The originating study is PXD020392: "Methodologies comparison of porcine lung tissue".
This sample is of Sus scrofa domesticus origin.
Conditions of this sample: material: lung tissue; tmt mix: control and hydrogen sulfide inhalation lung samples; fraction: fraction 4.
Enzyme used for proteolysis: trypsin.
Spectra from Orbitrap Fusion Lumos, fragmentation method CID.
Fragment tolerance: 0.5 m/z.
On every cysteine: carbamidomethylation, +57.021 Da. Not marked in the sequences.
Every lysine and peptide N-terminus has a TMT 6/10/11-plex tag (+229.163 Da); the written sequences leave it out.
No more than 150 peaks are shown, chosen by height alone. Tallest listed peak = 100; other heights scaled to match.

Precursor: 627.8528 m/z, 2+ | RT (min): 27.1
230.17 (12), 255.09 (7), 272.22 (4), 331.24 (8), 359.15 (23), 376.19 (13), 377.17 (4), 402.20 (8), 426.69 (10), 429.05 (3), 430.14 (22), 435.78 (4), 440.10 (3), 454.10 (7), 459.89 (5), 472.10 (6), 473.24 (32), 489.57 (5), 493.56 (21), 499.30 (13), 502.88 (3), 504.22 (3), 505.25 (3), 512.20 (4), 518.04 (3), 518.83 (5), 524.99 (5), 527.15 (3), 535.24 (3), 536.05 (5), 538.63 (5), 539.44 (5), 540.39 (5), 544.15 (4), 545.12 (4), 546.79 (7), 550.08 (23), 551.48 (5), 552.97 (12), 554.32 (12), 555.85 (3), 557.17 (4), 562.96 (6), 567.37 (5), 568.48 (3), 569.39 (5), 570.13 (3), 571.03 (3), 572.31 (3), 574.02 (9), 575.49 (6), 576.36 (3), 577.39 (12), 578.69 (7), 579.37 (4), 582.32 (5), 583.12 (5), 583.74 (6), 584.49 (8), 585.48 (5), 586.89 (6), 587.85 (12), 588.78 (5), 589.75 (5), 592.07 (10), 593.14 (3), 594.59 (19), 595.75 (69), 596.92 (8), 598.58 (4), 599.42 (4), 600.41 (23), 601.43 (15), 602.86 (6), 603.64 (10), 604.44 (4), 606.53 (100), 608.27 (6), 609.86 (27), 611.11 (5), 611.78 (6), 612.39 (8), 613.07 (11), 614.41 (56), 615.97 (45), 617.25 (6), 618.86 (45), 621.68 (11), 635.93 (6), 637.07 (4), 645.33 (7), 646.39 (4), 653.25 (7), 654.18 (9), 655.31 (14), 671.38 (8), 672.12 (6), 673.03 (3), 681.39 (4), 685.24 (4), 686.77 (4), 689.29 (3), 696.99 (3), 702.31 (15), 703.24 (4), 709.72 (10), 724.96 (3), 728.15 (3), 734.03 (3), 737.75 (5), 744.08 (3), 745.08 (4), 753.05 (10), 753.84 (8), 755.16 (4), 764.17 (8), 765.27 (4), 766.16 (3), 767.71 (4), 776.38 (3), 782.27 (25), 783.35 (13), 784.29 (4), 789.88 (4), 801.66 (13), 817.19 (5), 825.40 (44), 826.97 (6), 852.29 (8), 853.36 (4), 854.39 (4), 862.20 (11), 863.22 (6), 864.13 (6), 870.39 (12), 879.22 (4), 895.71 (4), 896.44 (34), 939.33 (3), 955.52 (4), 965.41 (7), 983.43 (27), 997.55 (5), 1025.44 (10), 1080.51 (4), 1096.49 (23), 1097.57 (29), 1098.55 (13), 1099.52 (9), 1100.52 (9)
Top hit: EAPQQSLPR
Assignment confidence: very high
Elemental formula: C51[13C]4H92N15[15N]O17
Theoretical neutral mass: 1253.6931 Da
Precursor mass error: -1.6 ppm
Backbone bonds with an ion: 6 of 8
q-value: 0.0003
Precursor neutral mass: 1253.691 Da
Order not shown by the fragments: P3-Q4, Q5-S6
Fragment annotation: 600.41 = y5 | 825.40 = y7 | 896.44 = y8 | 359.15 = b1 | 430.14 = b2 | 655.31 = b4 | 870.39 = b6 | 983.43 = b7 | 1080.51 = b8 | 255.09 = y2-17 | 582.32 = y5-18 | 852.29 = b6-18 | 331.24 = a1 | 402.20 = a2 | 499.30 = a3 | 618.86 = parent-18(2+)